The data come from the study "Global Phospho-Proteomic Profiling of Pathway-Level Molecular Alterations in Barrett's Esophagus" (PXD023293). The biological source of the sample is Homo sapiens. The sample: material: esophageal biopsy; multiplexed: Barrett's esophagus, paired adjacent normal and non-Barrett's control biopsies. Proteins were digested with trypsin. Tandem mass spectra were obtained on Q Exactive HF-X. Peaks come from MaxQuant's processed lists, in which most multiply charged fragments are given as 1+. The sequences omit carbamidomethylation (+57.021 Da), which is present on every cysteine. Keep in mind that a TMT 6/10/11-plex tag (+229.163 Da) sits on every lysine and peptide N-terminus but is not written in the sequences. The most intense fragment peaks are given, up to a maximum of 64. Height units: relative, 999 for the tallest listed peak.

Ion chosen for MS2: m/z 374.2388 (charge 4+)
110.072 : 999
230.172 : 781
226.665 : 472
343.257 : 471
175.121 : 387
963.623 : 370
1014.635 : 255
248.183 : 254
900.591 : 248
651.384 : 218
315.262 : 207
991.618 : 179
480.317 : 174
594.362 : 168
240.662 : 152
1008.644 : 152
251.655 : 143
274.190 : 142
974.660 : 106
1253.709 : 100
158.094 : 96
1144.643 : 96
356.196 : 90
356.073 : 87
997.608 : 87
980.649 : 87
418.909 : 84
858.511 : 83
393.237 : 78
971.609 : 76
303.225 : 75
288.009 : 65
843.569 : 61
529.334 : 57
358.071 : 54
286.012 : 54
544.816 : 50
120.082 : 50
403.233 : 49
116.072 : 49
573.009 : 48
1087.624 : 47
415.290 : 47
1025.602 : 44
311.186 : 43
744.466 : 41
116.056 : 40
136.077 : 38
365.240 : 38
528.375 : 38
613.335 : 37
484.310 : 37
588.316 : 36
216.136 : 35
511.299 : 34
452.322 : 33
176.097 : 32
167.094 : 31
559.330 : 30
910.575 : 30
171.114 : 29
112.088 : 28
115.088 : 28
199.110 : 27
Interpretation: LHNGKLPTR
Conf.: 99%
Could also be: none
Modifications: only the fixed ones
Calculated mass: 1492.9244 Da
Matched intensity: 61%
Bonds covered: 6 of 8
From protein: Basement membrane-specific heparan sulfate proteoglycan core protein (HSPG2, P98160)
Precursor neutral mass: 1492.926 Da
Residues the ladder does not order: L6-T8
Peak labels:
mz,ion
175.121,y1
843.569,y5
900.591,y6
1014.635,y7
343.257,b1
480.317,b2
240.662,b2^2
594.362,b3
651.384,b4
1008.644,b5
158.094,y1-NH3
356.196,y3-NH3
997.608,y7-NH3
991.618,b5-NH3
315.262,a1
452.322,a2
980.649,a5
171.114,internal PT-CO
199.110,internal PT
415.290,internal GK
528.375,internal GKL
529.334,internal NGK
110.072,imm(H)
112.088,imm(R-NH3)
230.172,cleaved tag